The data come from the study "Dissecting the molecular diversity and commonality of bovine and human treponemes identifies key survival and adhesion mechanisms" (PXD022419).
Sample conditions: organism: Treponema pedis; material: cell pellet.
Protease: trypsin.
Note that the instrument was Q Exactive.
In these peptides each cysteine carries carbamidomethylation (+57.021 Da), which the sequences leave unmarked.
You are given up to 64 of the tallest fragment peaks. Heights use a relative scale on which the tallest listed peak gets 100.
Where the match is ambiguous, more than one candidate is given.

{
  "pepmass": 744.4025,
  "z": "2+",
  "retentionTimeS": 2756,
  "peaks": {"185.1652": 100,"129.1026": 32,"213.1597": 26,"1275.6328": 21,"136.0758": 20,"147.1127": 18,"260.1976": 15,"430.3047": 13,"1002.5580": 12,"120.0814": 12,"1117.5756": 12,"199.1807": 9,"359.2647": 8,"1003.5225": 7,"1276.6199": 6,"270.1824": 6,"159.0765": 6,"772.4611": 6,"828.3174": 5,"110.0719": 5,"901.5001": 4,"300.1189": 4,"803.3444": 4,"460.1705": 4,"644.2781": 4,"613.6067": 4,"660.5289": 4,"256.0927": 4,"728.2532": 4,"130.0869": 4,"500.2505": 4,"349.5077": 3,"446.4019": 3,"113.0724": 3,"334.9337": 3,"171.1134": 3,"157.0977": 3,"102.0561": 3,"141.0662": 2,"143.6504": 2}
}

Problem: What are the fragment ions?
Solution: 147.11 (y1 +K); 260.20 (y2 +L); 359.26 (y3 +V); 430.30 (y4 +A); 772.46 (y7 +NDL); 901.50 (y8 +E); 1002.56 (y9 +T); 1117.58 (y10 +D); 1275.63 (y12 +GT); 213.16 (b2 +IV); 270.18 (b3 +G); 129.10 (y1-18); 130.09 (y1-17); 185.17 (a2); 141.07 (internal GT-18); 157.10 (internal VG); 159.08 (internal GT); 171.11 (internal AV); 460.17 (internal DTEN); 102.06 (imm(E))

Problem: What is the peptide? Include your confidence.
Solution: IVGTDTENDLAVLK, 0.99

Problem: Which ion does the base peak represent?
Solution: m/z 185.1652 is labelled a2, which refers to the first 2 residues (IV), charge 1+, minus CO.

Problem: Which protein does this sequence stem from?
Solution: Trypsin domain/PDZ (htrA-1, S5ZVP4, Treponema pedis), residues 159 to 172.

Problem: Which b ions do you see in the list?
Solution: b2 and b3.